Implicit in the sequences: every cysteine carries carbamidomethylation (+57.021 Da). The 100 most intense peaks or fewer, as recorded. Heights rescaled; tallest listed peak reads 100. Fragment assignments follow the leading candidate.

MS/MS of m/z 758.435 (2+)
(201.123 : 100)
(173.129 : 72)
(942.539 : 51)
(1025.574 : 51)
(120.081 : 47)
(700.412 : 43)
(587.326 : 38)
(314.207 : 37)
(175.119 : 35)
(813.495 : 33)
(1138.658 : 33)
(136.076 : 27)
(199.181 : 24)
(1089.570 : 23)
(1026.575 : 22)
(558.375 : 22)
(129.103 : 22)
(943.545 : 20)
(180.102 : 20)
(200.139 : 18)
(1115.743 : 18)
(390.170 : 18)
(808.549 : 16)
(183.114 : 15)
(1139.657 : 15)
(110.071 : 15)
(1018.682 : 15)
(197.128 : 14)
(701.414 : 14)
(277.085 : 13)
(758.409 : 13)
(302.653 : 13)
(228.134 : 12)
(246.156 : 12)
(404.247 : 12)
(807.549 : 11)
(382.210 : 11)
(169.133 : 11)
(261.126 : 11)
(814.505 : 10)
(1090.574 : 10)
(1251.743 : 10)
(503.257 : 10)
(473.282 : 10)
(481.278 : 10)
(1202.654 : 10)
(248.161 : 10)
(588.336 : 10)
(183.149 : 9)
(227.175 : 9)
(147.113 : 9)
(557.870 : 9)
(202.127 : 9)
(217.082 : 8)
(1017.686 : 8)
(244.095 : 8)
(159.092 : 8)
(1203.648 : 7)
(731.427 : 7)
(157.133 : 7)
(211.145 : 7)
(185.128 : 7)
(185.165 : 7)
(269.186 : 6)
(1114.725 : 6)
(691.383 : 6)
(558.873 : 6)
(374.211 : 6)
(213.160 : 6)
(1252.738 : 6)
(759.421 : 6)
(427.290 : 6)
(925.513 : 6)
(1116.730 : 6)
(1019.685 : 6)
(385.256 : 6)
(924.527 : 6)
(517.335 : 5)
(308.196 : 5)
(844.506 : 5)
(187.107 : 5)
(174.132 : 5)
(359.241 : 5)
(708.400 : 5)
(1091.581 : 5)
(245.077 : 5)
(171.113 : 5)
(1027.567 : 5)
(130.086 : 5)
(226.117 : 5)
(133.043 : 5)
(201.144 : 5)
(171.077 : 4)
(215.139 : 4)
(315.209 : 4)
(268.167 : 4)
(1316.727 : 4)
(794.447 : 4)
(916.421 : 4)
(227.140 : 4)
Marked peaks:
175.119 → y1 +R
246.156 → y2 +A
359.241 → y3 +I
473.282 → y4 +N
587.326 → y5 +N
700.412 → y6 +I
813.495 → y7 +L
942.539 → y8 +E
1089.570 → y9 +M[+15.9949]
1202.654 → y10 +I
201.123 → b2 +TV
314.207 → b3 +I
427.290 → b4 +I
924.527 → y8-H2O
925.513 → y8-NH3
1138.658 → y10-CH4SO
1251.743 → y11-CH4SO
183.114 → b2-H2O
1025.574 → b9-H2O
173.129 → a2
157.133 → int(IA-CO)
185.128 → int(IA)
185.165 → int(VI-CO)
199.181 → int(II-CO)
200.139 → int(IN-CO)
213.160 → int(VI)
227.175 → int(II)
228.134 → int(IN)
261.126 → int(IM[+15.9949])
277.085 → int(M[+15.9949]E)
374.211 → int(IIM[+15.9949])
390.170 → int(IM[+15.9949]E)
503.257 → int(IIM[+15.9949]E)
174.132 → a2+i
201.144 → int(IN-CO)+i
202.127 → b2+i
315.209 → b3+i
701.414 → y6+i
814.505 → y7+i
943.545 → y8+i
1026.575 → b9-H2O+i
1090.574 → y9+i
1091.581 → y9+2i
1139.657 → y10-CH4SO+i
1203.648 → y10+i
1252.738 → y11-CH4SO+i
Likeliest peptide: TVIIM[+15.9949]ELINNIAR
Estimated confidence: 99%
Lower-ranked matches: nothing close
Modifications: oxidation on M5
Chemical formula: C66H118N18O20S
Intensity explained: 63%
Cleavages seen: 11 of 12
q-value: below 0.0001
Precursor neutral mass: 1514.855 Da
Order not shown by the fragments: T1-V2

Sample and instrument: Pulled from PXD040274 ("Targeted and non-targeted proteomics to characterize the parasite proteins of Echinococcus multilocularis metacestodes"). Sample organism: Echinococcus multilocularis. Conditions of this sample: material: metacestode vesicle tissue; method: nanoLC C18, Q Exactive, data-dependent label-free. The digest was prepared with trypsin. The method of fragmentation was HCD.